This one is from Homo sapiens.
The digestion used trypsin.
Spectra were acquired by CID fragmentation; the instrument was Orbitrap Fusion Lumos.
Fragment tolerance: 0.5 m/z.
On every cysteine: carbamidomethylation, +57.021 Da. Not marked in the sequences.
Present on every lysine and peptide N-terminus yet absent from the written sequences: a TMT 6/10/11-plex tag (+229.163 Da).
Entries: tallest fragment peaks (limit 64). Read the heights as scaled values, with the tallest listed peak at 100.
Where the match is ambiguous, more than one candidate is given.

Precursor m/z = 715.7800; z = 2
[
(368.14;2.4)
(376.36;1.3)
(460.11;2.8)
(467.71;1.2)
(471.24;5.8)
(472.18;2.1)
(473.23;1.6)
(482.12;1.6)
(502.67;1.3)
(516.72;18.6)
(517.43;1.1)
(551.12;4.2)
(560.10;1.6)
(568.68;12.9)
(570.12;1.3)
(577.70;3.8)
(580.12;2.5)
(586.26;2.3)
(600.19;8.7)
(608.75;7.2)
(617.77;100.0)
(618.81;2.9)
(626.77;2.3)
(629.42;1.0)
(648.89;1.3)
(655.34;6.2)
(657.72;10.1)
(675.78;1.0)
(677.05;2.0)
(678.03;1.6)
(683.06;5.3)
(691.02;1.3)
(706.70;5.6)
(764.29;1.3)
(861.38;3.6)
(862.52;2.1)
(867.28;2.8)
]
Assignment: SIRS(ph)PS(ph)LS(ph)D
Conf.: 0.90
Runners-up: S(ph)IRSPS(ph)LS(ph)D, 0.05
Modified residues: phosphorylation on S4, phosphorylation on S6 and phosphorylation on S8 | Monoisotopic mass: 1429.5495 Da | Matched intensity: 16% | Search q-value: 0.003 | From protein: Transcription initiation factor TFIID subunit 2 (TAF2, Q6P1X5) | Residues: 1191-1199 | Organism: Homo sapiens
Marked peaks, taking the likeliest candidate: 516.72 = b7-H3PO4++ | 580.12 = y5-H3PO4 | 586.26 = b3 | 600.19 = b8-H3PO4++ | 655.34 = b4-H3PO4